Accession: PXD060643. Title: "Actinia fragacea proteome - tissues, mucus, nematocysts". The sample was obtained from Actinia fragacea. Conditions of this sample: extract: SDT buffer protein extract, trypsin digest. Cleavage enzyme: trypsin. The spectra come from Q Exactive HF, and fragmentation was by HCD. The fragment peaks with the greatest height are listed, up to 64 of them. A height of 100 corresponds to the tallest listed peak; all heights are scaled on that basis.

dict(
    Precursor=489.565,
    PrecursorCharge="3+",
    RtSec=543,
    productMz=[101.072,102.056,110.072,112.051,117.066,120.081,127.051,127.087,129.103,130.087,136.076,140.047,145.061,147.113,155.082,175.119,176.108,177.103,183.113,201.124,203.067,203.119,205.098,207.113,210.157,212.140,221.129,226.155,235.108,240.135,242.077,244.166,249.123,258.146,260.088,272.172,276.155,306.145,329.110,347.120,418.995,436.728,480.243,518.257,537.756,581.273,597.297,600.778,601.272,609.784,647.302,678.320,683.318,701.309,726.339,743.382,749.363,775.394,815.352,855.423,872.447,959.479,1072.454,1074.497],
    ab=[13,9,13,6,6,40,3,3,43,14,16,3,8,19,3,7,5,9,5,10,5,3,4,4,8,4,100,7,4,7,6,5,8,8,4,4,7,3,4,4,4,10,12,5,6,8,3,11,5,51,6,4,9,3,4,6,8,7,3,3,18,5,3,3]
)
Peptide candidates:
* TFGSDSPKENQEK: firm
Modifications: none; Elemental formula: C61H95N17O25; Theoretical neutral mass: 1465.6685 Da; Explained intensity: 77%; Bonds covered: 11 of 12; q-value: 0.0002; Protein match: Supervillin-like isoform X1 (LOC116289420, A0A6P8H731); Residues: 217-229
Explained peaks: y(1) at 147.113, y(2) at 276.155, y(4) at 518.257, y(5) at 647.302, y(6) at 775.394, y(7) at 872.447, y(7)(2+) at 436.728, y(8) at 959.479, y(8)(2+) at 480.243, y(9) at 1074.497, y(9)(2+) at 537.756, y(10)(2+) at 581.273, y(11)(2+) at 609.784, y(12)(2+) at 683.318, b(2) at 249.123, b(3) at 306.145, y(1)-18 at 129.103, y(1)-17 at 130.087, y(2)-18 at 258.146, y(7)-17 at 855.423, y(11)-18(2+) at 600.778, y(11)-17(2+) at 601.272, a(2) at 221.129, GS-28 internal at 117.066, GS-18 internal at 127.051, GS internal at 145.061, FG-28 internal at 177.103, SD internal at 203.067, FG internal at 205.098, PK internal at 226.155, GSD-18 internal at 242.077, GSD internal at 260.088, GSDS internal at 347.120, PKENQ internal at 597.297, PKENQE internal at 726.339, imm(Q) at 101.072, imm(E) at 102.056, imm(F) at 120.081